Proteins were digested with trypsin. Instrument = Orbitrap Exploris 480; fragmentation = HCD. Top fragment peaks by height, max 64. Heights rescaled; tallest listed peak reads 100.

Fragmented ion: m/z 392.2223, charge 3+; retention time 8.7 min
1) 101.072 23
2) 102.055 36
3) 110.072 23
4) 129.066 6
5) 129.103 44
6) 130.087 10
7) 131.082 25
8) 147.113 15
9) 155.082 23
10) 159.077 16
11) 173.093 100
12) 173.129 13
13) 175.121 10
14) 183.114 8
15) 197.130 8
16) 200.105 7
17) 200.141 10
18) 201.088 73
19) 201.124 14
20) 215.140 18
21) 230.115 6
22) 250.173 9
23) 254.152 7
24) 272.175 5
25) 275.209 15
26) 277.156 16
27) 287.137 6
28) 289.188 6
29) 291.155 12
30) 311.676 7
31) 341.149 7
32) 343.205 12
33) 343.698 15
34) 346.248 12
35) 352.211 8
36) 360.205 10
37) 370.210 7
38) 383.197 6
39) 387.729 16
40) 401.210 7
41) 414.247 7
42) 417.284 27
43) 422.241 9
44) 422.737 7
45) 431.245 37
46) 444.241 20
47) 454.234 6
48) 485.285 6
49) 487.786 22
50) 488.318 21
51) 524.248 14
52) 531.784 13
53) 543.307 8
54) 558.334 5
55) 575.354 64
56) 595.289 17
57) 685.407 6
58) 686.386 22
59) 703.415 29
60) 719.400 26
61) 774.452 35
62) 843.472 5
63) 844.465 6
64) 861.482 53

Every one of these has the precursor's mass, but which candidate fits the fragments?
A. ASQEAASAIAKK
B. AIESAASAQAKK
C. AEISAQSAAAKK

Chosen: C (AEISAQSAAAKK).

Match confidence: confident
Annotated peaks: [(147.113, "y1"), (275.209, "y2"), (346.248, "y3"), (417.284, "y4"), (488.318, "y5"), (575.354, "y6"), (703.415, "y7"), (352.211, "y7^2"), (774.452, "y8"), (387.729, "y8^2"), (861.482, "y9"), (431.245, "y9^2"), (487.786, "y10^2"), (201.088, "b2"), (401.210, "b4"), (129.103, "y1-H2O"), (130.087, "y1-NH3"), (558.334, "y6-NH3"), (685.407, "y7-H2O"), (686.386, "y7-NH3"), (343.205, "y7-H2O^2"), (343.698, "y7-NH3^2"), (843.472, "y9-H2O"), (844.465, "y9-NH3"), (422.241, "y9-H2O^2"), (422.737, "y9-NH3^2"), (543.307, "y11-H2O^2"), (383.197, "b4-H2O"), (454.234, "b5-H2O"), (173.093, "a2"), (131.082, "int SA-CO"), (159.077, "int SA"), (173.129, "int IS-CO"), (183.114, "int IS-H2O"), (200.105, "int AQ"), (200.141, "int AK"), (201.124, "int IS"), (230.115, "int SAA"), (287.137, "int SAQ"), (101.072, "immonium Q"), (102.055, "immonium E")]